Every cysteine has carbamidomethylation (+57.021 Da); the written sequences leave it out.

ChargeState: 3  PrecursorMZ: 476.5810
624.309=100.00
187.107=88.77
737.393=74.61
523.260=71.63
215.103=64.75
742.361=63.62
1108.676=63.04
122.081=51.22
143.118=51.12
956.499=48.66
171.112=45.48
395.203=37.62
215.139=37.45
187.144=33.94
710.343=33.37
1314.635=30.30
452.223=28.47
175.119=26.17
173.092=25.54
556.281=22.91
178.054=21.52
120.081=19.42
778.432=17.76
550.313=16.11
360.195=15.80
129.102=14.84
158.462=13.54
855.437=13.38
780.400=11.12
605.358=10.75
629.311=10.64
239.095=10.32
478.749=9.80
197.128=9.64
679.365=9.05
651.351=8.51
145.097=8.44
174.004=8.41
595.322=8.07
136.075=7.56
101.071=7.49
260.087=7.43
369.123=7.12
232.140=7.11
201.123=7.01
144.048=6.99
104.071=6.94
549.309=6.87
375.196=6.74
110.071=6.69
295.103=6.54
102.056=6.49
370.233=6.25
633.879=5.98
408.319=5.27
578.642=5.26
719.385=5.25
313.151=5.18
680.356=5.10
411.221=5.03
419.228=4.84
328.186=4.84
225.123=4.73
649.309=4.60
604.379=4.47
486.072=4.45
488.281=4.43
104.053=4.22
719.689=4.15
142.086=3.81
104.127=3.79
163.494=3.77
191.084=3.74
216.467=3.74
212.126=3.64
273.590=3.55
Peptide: LGDSVTIWHQSGK
Match probability: 99%
Mods: none; Monoisotopic mass: 1426.7205 Da; Matched intensity: 30%; Bonds covered: 7 of 12; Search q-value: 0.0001; Source protein: UDP-N-acetylglucosamine--N-acetylmuramyl-(pentapeptide) pyrophosphoryl-undecaprenol N-acetylglucosamine transferase (murG, Q8X9Y8); Position in protein: 208-220; Observed mass: 1426.721 Da
What each peak is: 101.071 = imm Q | 110.071 = imm H | 129.102 = y1-H2O | 143.118 = a2 | 171.112 = b2 | 187.107 = y2-NH3 | 260.087 = int(GDS) | 419.228 = y4 | 478.749 = y8++ | 556.281 = y5 | 629.311 = y11++ | 649.309 = y12-NH3++ | 742.361 = y6 | 855.437 = y7 | 956.499 = y8 | 1314.635 = y12

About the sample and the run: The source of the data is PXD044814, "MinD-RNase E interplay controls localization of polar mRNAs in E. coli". Sample species: Escherichia coli. The study asks which proteins localize E. coli mRNAs to the cell poles. Polar transcripts tagged with MS2 binding sites, or an untagged binding-site control, were expressed in a minicell-producing strain. Proteins bound to MS2-GFP were pulled down from purified minicells with anti-GFP and identified by LC-MS/MS. The sample: strain: chi1488 (minicell-producing); material: minicells (cell poles); extract: anti-GFP pull-down of MS2-GFP-bound RNA, on-bead tryptic digest. Digest: trypsin. The experiment used Q Exactive Plus as its mass spectrometer. Fragment m/z values are singly charged equivalents where a charge could be assigned, and as recorded otherwise.